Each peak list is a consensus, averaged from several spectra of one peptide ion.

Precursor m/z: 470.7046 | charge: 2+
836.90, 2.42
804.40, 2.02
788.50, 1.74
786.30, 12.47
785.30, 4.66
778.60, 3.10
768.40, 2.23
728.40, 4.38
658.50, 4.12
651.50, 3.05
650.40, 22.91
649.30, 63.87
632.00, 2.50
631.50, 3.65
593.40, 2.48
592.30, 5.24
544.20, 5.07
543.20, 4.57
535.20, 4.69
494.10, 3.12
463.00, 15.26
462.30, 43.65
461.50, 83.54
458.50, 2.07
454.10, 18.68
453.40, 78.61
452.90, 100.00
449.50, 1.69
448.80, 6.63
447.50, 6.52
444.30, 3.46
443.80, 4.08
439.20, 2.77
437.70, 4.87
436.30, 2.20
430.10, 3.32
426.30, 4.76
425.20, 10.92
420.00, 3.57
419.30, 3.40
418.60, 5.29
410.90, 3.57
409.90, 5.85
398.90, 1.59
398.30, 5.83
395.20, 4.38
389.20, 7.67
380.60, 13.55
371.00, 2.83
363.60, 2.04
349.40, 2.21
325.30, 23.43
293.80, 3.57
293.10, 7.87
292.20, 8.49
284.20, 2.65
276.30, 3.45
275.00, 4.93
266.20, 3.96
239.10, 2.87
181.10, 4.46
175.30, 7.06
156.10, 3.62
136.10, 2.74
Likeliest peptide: YQGGHNAGH (prob. 0.99)
Theoretical neutral mass: 939.3947 Da
Explained intensity: 36%
Backbone bonds with an ion: 7 of 8
Protein's organism: Escherichia coli
Order not fixed by the main ion series: Y1-Q2
What each peak is:
156.10 → y(1)
284.20 → y(3)
398.30 → y(4)
535.20 → y(5)
592.30 → y(6)
649.30 → y(7)
325.30 → y(7)++
292.20 → b(2)
543.20 → b(5)
728.40 → b(7)
785.30 → b(8)
266.20 → y(3)-H2O
275.00 → b(2)-NH3
768.40 → b(8)-NH3
461.50 → precursor-H2O++
593.40 → y(6) isotope
650.40 → y(7) isotope

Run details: Taxonomy: Escherichia coli. Fragmentation was carried out by CID. MS2 resolution: low (0.5 m/z tolerance).